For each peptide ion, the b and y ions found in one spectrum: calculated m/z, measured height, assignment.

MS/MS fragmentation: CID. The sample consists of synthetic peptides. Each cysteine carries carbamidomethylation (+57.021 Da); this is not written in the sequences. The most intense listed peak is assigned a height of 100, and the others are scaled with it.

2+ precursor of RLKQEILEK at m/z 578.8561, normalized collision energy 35
270.192; 7 b2+
276.155; 28 y2+
328.198; 2 b5++
380.216; 1 y6++
384.740; 11 b6++
389.239; 31 y3+
398.287; 12 b3+
441.282; 12 b7++
444.263; 1 y7++
500.806; 5 y8++
502.324; 38 y4+
505.803; 42 b8++
526.346; 13 b4+
631.366; 7 y5+
655.389; 64 b5+
759.425; 5 y6+
768.473; 60 b6+
881.557; 100 b7+
887.520; 3 y7+
1000.604; 8 y8+
1010.599; 90 b8+

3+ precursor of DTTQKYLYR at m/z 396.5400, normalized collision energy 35
169.595; 1 y2++
175.119; 3 y1+
217.082; 9 b2+
226.137; 2 y3++
287.645; 1 b5++
338.182; 27 y2+
371.716; 4 y5++
425.719; 10 b7++
435.745; 10 y6++
446.188; 2 b4+
451.266; 19 y3+
486.269; 100 y7++
507.251; 1 b8++
536.793; 3 y8++
574.283; 3 b5+
614.330; 5 y4+
737.346; 4 b6+
742.425; 1 y5+
850.430; 1 b7+
870.483; 1 y6+

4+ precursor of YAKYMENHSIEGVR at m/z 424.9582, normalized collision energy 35
137.597; 1 y2++
166.108; 1 y3++
175.119; 4 y1+
230.629; 1 y4++
235.108; 4 b2+
263.637; 1 b4++
274.187; 1 y2+
287.171; 1 y5++
304.495; 1 y8+++
329.157; 1 b5++
331.209; 24 y3+
346.488; 4 b8+++
347.509; 1 y9+++
363.203; 1 b3+
375.499; 14 b9+++
391.189; 1 y10+++
393.678; 2 b6++
413.194; 7 b10+++
445.543; 1 y11+++
450.700; 5 b7++
456.208; 16 b11+++
456.238; 16 y8++
460.251; 26 y4+
475.215; 1 b12+++
488.242; 36 y12+++
508.238; 2 b13+++
511.921; 100 y13+++
519.229; 4 b8++
520.760; 12 y9++
526.266; 1 b4+
562.745; 10 b9++
573.336; 4 y5+
586.280; 4 y10++
619.287; 9 b10++
657.307; 1 b5+
660.367; 3 y6+
667.812; 7 y11++
683.808; 1 b11++
731.859; 1 y12++
786.349; 1 b6+
797.426; 1 y7+
900.392; 1 b7+
911.469; 1 y8+

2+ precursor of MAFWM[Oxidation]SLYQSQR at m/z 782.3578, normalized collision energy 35
303.178; 9 y2+
350.153; 11 b3+
390.210; 28 y3+
441.227; 5 y7++
518.268; 47 y4+
536.233; 10 b4+
681.319; 100 y10++
681.331; 100 y5+
683.268; 45 b5+
716.838; 12 y11++
770.300; 28 b6+
794.416; 12 y6+
881.448; 64 y7+
883.384; 22 b7+
1028.483; 25 y8+
1046.447; 20 b8+
1174.506; 28 b9+
1214.562; 17 y9+
1261.538; 9 b10+
1361.631; 3 y10+
1389.597; 5 b11+

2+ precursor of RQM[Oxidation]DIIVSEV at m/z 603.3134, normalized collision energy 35
247.129; 7 y2+
285.167; 1 b2+
334.161; 36 y3+
387.202; 6 b6++
432.202; 1 b3+
433.229; 24 y4+
436.737; 36 b7++
480.253; 14 b8++
544.774; 100 b9++
546.313; 16 y5+
547.229; 4 b4+
659.397; 1 y6+
660.313; 21 b5+
773.397; 50 b6+
774.424; 13 y7+
872.466; 95 b7+
921.460; 1 y8+
959.498; 22 b8+
1088.541; 5 b9+

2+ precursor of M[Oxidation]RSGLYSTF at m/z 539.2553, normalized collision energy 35
166.086; 14 y1+
267.134; 31 y2+
281.144; 1 b5++
304.144; 5 b2+
354.166; 19 y3+
362.676; 9 b6++
391.176; 3 b3+
406.192; 5 b7++
448.197; 100 b4+
456.716; 52 b8++
465.738; 1 y8++
517.229; 22 y4+
561.281; 36 b5+
630.313; 2 y5+
687.335; 1 y6+
724.345; 72 b6+
774.367; 6 y7+
811.377; 48 b7+
912.424; 48 b8+
930.468; 1 y8+

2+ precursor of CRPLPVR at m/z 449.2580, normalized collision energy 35
175.119; 54 y1+
242.666; 1 y4++
264.142; 1 b4++
274.187; 3 y2+
291.192; 3 y5++
312.668; 19 b5++
317.139; 27 b2+
362.202; 4 b6++
369.243; 4 y6++
371.240; 16 y3+
414.192; 11 b3+
484.324; 3 y4+
527.276; 27 b4+
581.377; 100 y5+
624.329; 3 b5+
723.397; 69 b6+

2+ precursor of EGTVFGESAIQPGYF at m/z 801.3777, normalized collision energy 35
288.119; 1 b3+
329.150; 4 y2+
386.171; 1 y3+
387.187; 1 b4+
483.224; 74 y4+
534.256; 2 b5+
591.277; 1 b6+
611.282; 33 y5+
720.320; 9 b7+
724.366; 3 y6+
807.352; 1 b8+
878.389; 4 b9+
882.436; 9 y8+
991.473; 41 b10+
1011.478; 1 y9+
1068.500; 3 y10+
1119.532; 100 b11+
1215.568; 4 y11+
1216.584; 2 b12+
1273.606; 5 b13+
1314.636; 1 y12+
1436.669; 2 b14+

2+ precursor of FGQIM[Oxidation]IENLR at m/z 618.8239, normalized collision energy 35
175.119; 2 y1+
205.097; 4 b2+
288.203; 10 y2+
333.156; 41 b3+
396.208; 2 y6++
402.246; 32 y3+
446.240; 17 b4+
452.750; 5 y7++
516.779; 15 y8++
531.289; 52 y4+
545.290; 12 y9++
593.275; 20 b5+
644.373; 55 y5+
706.359; 17 b6+
791.408; 100 y6+
835.402; 16 b7+
904.492; 59 y7+
949.445; 5 b8+
1032.551; 2 y8+
1062.529; 9 b9+
1089.572; 3 y9+

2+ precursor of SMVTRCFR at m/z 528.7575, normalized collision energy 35
175.119; 55 y1+
219.080; 94 b2+
288.152; 4 b5++
318.148; 19 b3+
319.663; 12 y4++
322.187; 24 y2+
370.187; 14 y5++
419.196; 38 b4+
419.721; 38 y6++
441.702; 8 b7++
482.218; 100 y3+
485.241; 32 y7++
575.297; 43 b5+
638.319; 10 y4+
735.328; 28 b6+
739.367; 9 y5+
838.435; 17 y6+
882.396; 94 b7+

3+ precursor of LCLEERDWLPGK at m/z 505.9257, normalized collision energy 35
147.113; 1 y1+
151.097; 1 y3++
204.134; 1 y2+
207.639; 1 y4++
274.122; 13 b2+
300.679; 1 y5++
301.187; 8 y3+
358.192; 1 y6++
387.206; 2 b3+
401.200; 1 b6++
414.271; 2 y4+
436.243; 3 y7++
458.713; 2 b7++
500.764; 3 y8++
516.249; 1 b4+
551.753; 2 b8++
565.285; 18 y9++
600.350; 3 y5+
608.295; 2 b9++
621.828; 100 y10++
645.291; 1 b5+
656.821; 1 b10++
685.332; 1 b11++
701.843; 35 y11++
715.377; 1 y6+
801.392; 1 b6+
871.478; 1 y7+
916.419; 1 b7+
1000.521; 1 y8+
1102.499; 2 b8+
1129.564; 1 y9+
1215.583; 1 b9+

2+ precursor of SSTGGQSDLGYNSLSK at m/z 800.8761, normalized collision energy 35
234.145; 4 y2+
276.119; 1 b3+
333.140; 1 b4+
347.229; 5 y3+
390.162; 1 b5+
434.261; 13 y4+
441.240; 1 y8++
498.753; 1 y9++
518.221; 6 b6+
542.269; 1 y10++
548.304; 33 y5+
605.253; 5 b7+
606.299; 6 y11++
634.810; 2 y12++
663.320; 12 y13++
711.367; 22 y6+
713.844; 66 y14++
720.279; 15 b8+
757.360; 3 y15++
768.389; 100 y7+
833.364; 14 b9+
881.473; 44 y8+
890.385; 5 b10+
996.500; 38 y9+
1053.448; 10 b11+
1083.532; 78 y10+
1167.491; 7 b12+
1211.590; 12 y11+
1254.523; 3 b13+
1268.612; 14 y12+
1325.633; 16 y13+
1367.607; 7 b14+
1426.681; 1 y14+
1454.639; 4 b15+